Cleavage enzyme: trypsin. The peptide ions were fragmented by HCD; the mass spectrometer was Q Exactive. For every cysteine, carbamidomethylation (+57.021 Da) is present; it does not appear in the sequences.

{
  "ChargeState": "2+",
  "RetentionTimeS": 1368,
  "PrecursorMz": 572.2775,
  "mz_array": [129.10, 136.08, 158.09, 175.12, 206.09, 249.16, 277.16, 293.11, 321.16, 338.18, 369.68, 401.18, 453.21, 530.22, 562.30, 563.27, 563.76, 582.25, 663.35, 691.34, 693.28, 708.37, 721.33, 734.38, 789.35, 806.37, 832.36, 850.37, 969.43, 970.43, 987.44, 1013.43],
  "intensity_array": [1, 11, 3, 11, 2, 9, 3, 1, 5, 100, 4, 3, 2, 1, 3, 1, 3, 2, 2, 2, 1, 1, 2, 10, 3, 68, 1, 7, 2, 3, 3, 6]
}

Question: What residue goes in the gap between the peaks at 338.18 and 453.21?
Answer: The gap amounts to 115.03; the matching residue is aspartate (D) at residue mass 115.03.

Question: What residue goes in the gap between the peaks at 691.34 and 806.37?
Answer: The two peaks differ by 115.03; this matches aspartate (D), residue mass 115.03.

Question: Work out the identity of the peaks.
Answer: 175.12 (y(1) +R), 338.18 (y(2) +Y), 453.21 (y(3) +D), 582.25 (y(4) +E), 369.68 (y(5)^2 +R), 277.16 (b(2) +LY), 562.30 (b(4) +ER), 691.34 (b(5) +E), 806.37 (b(6) +D), 969.43 (b(7) +Y), 158.09 (y(1)-NH3), 321.16 (y(2)-NH3), 721.33 (y(5)-NH3), 850.37 (y(6)-NH3), 1013.43 (y(7)-NH3), 789.35 (b(6)-NH3), 249.16 (a(2)), 663.35 (a(5)), 563.27 (prec-H2O^2), 563.76 (prec-NH3^2), 293.11 (int. YE), 401.18 (int. RED), 530.22 (int. ERED), 136.08 (immonium Y)

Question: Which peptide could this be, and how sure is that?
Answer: LYEREDYR
Certainty: almost certain
Other possibilities: none in contention